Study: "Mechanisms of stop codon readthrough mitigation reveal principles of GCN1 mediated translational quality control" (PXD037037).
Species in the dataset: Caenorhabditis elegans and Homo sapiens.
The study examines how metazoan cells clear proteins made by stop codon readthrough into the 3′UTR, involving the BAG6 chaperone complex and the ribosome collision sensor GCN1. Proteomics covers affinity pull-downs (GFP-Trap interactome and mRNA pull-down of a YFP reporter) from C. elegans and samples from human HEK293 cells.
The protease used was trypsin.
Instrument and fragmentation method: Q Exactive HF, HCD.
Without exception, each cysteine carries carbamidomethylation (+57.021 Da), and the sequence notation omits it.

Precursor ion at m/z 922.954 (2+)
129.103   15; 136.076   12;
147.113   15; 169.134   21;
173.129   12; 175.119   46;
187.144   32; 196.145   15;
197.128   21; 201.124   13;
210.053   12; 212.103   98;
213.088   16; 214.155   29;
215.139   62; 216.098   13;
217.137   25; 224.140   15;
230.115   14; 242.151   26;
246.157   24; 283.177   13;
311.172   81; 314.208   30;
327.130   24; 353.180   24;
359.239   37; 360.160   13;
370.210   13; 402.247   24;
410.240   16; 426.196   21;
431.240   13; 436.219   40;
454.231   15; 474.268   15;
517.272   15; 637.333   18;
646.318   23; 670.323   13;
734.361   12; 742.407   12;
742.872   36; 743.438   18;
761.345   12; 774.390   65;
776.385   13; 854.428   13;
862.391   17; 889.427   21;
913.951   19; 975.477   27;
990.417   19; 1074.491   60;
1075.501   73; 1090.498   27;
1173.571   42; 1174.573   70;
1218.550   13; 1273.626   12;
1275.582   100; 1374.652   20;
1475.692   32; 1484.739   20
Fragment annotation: y1 = 175.119, a2 = 214.155, b2-H2O = 224.140, b2 = 242.151, b3-NH3 = 353.180, b3 = 370.210, y3 = 402.247, b4-NH3 = 454.231, y4 = 517.272, y5 = 646.318, y6 = 761.345, y7 = 862.391, parent-H2O^2 = 913.951, y8 = 975.477, y9 = 1090.498, y10 = 1218.550, y11 = 1275.582, y12 = 1374.652, y13 = 1475.692
Peptide matches:
* QLQTVGQDLTDEDINR - confident, 99%
Modified residues: none
Calculated monoisotopic mass: 1843.8912 Da
Share of listed intensity explained: 29%
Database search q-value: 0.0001